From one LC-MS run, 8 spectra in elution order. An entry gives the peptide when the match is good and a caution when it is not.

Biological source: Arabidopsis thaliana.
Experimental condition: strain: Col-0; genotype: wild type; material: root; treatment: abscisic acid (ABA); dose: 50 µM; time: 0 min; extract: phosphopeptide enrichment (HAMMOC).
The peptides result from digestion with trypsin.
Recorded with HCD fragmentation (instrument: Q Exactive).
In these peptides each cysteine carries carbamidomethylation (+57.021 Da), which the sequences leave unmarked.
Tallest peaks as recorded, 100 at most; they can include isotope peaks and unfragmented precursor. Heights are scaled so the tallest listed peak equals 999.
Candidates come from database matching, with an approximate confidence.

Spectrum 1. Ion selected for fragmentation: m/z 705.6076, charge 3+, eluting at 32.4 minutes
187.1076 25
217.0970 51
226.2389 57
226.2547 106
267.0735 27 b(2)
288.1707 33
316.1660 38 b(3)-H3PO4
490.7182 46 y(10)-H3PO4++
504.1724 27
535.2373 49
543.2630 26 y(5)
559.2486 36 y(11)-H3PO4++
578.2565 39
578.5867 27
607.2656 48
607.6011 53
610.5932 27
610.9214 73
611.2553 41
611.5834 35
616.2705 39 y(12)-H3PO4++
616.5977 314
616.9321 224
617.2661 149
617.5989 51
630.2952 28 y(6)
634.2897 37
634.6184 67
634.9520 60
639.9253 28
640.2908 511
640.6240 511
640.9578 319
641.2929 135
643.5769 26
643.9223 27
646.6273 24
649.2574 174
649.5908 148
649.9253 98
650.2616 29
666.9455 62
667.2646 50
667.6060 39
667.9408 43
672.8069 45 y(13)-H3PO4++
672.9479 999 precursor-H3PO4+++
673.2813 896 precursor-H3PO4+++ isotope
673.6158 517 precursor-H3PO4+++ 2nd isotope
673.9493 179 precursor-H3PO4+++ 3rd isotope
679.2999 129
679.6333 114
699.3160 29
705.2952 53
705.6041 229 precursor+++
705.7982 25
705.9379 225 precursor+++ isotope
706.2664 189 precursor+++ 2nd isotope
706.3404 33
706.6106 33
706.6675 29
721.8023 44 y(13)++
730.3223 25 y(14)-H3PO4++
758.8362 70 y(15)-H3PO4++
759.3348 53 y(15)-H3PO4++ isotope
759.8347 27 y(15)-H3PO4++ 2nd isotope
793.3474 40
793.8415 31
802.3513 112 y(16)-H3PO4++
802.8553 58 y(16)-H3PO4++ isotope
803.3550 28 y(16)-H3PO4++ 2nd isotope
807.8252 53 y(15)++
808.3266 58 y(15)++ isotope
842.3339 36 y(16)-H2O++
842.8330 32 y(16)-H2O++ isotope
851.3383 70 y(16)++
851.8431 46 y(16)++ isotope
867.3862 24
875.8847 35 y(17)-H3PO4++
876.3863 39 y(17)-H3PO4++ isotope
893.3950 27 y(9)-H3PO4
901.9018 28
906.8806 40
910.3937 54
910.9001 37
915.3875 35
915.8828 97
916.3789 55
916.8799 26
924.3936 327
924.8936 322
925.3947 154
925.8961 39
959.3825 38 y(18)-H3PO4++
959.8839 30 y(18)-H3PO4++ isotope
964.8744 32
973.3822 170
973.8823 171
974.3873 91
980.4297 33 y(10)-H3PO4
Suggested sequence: VS[+79.9663]FSGDLNHSGS[+79.9663]HSGSHSR
ID confidence: likely, 70%
Next best: VS[+79.9663]FSGDLNHS[+79.9663]GSHSGSHSR, long shot, 25%
Positional isomers that this scan does not fully resolve.

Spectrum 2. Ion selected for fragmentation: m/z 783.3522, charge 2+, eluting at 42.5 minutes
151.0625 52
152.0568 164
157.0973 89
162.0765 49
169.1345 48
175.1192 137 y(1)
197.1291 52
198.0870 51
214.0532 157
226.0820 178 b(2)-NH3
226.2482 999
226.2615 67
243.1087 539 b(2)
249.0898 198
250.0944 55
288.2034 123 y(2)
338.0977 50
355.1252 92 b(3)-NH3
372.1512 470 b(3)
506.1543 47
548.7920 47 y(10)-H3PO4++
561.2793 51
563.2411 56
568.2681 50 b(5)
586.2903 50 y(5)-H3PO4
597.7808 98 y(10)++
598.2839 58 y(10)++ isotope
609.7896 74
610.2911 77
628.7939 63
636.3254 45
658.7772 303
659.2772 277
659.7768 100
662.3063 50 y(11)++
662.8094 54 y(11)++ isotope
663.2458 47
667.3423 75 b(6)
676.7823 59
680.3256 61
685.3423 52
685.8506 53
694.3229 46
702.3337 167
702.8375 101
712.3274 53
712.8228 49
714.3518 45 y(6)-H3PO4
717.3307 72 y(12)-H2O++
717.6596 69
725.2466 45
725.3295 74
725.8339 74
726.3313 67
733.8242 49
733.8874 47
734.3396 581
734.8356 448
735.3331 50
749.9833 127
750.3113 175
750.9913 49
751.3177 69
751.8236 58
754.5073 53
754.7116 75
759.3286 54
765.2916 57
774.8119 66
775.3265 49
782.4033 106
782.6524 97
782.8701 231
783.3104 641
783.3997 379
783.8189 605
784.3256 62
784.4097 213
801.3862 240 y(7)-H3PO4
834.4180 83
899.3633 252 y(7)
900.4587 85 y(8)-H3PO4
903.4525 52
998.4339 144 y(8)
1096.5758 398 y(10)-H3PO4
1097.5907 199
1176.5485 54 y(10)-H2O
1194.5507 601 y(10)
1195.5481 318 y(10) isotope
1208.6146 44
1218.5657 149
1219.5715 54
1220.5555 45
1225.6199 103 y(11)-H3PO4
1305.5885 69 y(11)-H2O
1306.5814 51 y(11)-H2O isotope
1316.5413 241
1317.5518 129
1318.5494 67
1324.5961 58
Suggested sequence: NQEPVVSQS[+79.9663]NDLR
ID confidence: very likely, 95%
PTMs: phosphorylation on S9 | Theoretical neutral mass: 1564.6883 Da | Precursor mass error: +1.0 ppm | Explained intensity: 32%

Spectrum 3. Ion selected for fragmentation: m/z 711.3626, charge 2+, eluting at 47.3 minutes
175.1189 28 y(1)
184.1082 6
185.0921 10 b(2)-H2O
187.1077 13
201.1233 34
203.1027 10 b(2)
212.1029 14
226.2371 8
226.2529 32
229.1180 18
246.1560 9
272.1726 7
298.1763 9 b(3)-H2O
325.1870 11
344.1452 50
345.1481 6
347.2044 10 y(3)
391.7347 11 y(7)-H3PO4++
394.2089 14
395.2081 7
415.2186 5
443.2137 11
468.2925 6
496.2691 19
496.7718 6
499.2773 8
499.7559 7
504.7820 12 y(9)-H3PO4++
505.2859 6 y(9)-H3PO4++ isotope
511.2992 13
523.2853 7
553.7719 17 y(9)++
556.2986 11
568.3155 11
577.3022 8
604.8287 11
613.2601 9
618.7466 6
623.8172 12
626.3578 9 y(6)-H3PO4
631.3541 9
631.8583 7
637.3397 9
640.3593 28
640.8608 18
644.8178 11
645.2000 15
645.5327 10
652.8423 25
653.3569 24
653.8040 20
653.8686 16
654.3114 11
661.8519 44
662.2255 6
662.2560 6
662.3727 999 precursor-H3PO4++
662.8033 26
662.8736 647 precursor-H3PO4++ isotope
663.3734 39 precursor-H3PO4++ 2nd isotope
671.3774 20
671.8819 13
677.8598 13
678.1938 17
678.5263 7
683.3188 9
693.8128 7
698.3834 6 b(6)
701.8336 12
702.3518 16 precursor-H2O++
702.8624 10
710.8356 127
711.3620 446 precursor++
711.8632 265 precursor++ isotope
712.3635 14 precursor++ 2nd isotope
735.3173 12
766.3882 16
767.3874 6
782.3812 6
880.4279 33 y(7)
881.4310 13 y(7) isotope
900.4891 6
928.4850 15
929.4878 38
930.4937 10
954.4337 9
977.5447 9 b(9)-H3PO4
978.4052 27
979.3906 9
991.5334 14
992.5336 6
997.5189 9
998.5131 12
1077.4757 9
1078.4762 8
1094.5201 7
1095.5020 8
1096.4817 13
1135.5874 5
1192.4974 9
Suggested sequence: TTLPERPLS[+79.9663]ATR
ID confidence: very likely, 85%
PTMs: phosphorylation on S9 | Theoretical neutral mass: 1420.7075 Da | Precursor mass error: +2.2 ppm | Explained intensity: 69%

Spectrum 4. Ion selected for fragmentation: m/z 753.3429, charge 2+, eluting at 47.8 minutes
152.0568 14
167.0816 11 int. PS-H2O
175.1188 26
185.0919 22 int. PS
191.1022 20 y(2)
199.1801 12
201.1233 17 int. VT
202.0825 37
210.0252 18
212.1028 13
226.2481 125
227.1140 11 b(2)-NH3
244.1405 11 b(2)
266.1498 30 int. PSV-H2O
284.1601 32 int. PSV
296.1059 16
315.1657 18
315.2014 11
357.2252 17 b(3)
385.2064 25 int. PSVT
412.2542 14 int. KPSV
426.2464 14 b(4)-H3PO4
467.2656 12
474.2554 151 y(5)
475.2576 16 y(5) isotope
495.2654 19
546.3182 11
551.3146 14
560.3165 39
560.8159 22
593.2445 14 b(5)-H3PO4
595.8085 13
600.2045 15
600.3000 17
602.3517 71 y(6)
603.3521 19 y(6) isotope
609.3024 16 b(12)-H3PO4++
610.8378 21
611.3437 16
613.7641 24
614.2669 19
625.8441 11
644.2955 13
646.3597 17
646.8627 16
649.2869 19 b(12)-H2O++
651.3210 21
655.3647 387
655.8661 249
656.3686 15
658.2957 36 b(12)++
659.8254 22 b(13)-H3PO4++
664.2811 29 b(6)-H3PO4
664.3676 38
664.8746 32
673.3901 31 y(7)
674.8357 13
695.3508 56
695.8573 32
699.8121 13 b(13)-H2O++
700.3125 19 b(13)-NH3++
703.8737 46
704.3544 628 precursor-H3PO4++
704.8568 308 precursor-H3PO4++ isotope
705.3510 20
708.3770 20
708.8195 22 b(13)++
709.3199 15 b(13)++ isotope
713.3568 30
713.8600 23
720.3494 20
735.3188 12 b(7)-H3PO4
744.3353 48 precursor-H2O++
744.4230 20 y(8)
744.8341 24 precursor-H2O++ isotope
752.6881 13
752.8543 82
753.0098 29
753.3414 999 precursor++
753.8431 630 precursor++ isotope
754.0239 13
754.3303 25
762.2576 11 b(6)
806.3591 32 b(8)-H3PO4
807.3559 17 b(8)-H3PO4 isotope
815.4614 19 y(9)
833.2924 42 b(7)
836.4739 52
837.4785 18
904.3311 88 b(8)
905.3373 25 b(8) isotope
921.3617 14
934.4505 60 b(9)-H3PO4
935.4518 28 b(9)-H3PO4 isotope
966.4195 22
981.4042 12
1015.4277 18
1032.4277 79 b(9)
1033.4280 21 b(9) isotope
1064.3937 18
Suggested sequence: SRLS[+79.9663]S[+79.9663]AAAKPSVTA
ID confidence: near certain, 99%
PTMs: phosphorylation on S4 and phosphorylation on S5 | Theoretical neutral mass: 1504.6688 Da | Precursor mass error: +1.6 ppm | Explained intensity: 67%

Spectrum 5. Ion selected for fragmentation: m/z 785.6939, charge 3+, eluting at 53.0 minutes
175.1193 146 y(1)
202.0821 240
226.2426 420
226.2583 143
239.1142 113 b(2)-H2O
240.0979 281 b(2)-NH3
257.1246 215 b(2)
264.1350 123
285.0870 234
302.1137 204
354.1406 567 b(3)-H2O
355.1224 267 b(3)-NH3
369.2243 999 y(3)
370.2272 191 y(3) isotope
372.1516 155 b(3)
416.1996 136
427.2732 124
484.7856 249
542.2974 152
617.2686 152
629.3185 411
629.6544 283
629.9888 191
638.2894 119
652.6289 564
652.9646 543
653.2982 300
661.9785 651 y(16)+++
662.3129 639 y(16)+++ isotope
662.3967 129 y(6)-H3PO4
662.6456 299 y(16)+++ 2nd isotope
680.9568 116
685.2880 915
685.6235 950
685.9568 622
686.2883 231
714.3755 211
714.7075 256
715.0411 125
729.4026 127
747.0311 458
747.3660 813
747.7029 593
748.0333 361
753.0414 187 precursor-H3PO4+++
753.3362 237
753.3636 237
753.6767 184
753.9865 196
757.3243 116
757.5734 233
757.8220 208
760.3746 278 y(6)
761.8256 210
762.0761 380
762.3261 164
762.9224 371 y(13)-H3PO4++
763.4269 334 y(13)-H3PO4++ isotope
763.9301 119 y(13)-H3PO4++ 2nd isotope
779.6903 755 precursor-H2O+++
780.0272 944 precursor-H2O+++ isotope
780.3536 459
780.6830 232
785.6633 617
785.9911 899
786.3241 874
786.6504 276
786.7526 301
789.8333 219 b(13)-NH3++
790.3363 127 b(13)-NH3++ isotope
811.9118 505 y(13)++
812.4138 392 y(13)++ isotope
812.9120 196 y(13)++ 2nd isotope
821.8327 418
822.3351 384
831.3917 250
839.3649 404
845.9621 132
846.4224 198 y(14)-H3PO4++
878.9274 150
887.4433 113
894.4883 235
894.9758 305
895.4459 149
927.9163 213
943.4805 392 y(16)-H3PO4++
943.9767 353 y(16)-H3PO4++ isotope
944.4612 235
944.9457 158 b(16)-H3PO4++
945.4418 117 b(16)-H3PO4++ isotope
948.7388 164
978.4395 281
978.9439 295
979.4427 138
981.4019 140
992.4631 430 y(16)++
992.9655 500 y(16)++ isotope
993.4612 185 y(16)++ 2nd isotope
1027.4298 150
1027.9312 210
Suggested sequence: QQDPPS[+79.9663]PPRQQQQPLT[+79.9663]PPR
ID confidence: very likely, 90%
PTMs: phosphorylation on S6 and phosphorylation on T16 | Theoretical neutral mass: 2354.0570 Da | Precursor mass error: +1.2 ppm | Explained intensity: 36% | Species: Arabidopsis thaliana

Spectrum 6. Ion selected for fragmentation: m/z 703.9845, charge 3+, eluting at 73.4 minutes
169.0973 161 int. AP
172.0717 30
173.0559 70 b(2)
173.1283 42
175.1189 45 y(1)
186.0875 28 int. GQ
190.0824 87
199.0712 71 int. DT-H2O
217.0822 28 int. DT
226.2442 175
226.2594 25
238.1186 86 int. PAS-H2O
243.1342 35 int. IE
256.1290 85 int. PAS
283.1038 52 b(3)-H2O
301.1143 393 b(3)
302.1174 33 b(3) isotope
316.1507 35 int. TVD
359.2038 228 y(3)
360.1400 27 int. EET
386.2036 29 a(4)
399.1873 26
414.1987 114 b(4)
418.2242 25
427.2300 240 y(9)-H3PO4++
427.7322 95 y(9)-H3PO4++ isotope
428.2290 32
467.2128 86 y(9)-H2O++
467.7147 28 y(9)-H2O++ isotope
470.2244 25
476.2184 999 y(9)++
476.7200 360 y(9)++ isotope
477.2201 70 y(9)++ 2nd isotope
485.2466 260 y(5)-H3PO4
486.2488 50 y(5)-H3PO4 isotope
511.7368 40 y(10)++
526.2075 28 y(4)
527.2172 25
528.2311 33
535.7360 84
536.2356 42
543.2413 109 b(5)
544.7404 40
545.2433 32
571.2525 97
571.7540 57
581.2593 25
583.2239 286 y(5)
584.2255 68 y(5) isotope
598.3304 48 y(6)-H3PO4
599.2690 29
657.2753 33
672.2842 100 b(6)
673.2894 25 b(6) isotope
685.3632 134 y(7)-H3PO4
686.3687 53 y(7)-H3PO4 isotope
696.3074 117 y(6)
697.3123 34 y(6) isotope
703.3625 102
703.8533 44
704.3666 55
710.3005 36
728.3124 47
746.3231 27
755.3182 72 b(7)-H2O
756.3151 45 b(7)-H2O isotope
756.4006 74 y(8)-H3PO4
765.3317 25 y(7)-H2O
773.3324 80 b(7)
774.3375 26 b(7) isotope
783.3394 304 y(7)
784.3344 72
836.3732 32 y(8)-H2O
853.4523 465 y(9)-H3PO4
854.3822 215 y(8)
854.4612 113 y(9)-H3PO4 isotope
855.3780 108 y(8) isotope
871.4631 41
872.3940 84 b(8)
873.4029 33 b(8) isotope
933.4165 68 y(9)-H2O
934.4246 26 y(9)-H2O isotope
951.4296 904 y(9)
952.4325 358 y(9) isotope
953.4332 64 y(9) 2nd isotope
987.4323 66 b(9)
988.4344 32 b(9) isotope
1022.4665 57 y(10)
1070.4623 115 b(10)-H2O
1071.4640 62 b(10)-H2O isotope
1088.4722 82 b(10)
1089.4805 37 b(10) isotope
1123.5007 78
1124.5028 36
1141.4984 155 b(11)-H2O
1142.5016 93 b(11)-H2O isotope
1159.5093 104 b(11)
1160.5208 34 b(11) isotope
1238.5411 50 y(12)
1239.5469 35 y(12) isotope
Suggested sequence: DGQIEETVDTAPASLGS[+79.9663]PSR
ID confidence: near certain, 99%
PTMs: phosphorylation on S17 | Theoretical neutral mass: 2108.9263 Da | Precursor mass error: +2.5 ppm | Explained intensity: 85%

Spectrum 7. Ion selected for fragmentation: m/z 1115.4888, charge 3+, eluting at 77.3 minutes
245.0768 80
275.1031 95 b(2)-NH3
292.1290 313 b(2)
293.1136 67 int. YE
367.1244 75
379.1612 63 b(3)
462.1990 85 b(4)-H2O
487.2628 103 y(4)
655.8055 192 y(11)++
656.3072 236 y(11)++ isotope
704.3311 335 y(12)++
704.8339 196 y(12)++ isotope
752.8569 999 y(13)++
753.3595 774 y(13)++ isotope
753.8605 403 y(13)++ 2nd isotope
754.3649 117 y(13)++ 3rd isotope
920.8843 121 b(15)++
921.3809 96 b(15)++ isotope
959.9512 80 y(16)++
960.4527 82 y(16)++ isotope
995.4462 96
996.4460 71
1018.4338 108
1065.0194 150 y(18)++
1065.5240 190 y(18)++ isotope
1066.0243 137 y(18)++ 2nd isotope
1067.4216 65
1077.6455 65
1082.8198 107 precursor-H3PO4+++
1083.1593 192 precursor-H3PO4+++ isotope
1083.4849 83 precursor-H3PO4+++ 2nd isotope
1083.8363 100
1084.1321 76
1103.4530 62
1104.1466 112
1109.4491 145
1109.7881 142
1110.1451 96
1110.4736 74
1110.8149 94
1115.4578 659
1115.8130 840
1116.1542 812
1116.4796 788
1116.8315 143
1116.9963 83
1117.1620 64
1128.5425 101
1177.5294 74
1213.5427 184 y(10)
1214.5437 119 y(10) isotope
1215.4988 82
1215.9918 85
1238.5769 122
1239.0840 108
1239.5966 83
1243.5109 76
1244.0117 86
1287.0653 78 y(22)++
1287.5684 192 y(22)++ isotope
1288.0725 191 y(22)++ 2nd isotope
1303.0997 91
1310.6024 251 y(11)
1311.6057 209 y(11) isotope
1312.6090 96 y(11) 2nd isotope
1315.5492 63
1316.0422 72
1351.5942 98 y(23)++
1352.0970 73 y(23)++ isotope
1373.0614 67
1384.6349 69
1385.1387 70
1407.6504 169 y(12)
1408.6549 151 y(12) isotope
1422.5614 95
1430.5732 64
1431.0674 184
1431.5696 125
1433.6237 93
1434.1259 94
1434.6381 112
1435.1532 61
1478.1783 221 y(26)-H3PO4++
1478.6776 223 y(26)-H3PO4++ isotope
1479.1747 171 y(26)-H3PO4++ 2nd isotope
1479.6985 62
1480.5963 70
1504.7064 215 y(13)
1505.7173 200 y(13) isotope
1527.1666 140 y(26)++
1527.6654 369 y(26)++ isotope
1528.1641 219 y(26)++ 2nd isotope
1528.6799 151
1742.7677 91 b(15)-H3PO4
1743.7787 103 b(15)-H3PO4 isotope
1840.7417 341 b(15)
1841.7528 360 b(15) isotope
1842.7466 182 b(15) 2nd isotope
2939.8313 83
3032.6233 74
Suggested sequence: YQSTYEGYGS[+79.9663]PIREEPPPPYSYSEPQSR
ID confidence: near certain, 99%
PTMs: phosphorylation on S10 | Theoretical neutral mass: 3343.4347 Da | Precursor mass error: +3.0 ppm | Explained intensity: 57%

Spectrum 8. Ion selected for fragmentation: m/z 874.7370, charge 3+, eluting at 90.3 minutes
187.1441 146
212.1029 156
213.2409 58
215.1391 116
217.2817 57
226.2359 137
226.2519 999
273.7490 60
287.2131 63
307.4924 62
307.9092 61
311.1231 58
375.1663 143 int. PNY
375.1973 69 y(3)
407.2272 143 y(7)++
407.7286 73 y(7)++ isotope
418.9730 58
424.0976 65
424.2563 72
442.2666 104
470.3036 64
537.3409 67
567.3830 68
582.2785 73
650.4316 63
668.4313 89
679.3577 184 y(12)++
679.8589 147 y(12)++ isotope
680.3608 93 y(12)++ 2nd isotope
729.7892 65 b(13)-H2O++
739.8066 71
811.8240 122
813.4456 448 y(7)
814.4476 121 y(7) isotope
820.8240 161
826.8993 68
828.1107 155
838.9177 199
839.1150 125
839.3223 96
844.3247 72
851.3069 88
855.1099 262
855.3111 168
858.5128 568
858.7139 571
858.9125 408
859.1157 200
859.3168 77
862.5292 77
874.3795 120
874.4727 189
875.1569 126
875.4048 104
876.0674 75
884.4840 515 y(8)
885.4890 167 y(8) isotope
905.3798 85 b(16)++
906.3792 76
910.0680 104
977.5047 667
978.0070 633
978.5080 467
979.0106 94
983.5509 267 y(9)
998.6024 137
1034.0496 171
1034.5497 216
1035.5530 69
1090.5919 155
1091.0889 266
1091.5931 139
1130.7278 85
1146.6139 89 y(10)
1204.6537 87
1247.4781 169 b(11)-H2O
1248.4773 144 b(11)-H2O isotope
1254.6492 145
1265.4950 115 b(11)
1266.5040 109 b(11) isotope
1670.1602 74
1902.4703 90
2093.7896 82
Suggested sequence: EDGLLHT[+79.9663]TCGTPNYVAPEVINNK
ID confidence: toss-up, 40%
Next best: EDGLLHTT[+79.9663]CGTPNYVAPEVINNK, long shot, 35%; EDGLLHTTCGT[+79.9663]PNYVAPEVINNK, long shot, 10%
Positional isomers that this scan does not fully resolve.